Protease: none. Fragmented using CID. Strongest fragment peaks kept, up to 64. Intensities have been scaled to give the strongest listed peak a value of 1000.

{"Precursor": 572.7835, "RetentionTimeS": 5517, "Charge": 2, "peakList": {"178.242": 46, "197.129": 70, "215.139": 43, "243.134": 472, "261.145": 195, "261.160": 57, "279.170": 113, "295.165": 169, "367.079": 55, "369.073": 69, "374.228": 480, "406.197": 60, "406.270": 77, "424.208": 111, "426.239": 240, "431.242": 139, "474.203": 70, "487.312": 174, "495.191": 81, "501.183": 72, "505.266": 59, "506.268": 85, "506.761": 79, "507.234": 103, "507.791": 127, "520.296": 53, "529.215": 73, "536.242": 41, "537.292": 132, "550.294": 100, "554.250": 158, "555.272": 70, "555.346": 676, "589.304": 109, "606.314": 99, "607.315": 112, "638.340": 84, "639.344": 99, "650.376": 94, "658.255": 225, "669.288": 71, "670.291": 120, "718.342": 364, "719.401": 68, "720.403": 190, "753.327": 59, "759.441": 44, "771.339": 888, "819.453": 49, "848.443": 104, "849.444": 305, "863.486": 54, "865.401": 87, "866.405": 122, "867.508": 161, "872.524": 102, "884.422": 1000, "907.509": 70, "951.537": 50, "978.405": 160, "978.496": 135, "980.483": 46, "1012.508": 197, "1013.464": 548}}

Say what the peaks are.
261.145 -> y2; 374.228 -> y3; 487.312 -> y4; 650.376 -> y5; 495.191 -> b4; 658.255 -> b5; 771.339 -> b6; 884.422 -> b7; 1013.464 -> b8; 243.134 -> y2-H2O; 848.443 -> y7-H2O; 753.327 -> b6-H2O; 866.405 -> b7-H2O; 406.197 -> internal EYL

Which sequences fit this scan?
- FMSEYLIEL	confident

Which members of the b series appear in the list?
b4, b5, b6, b7 and b8.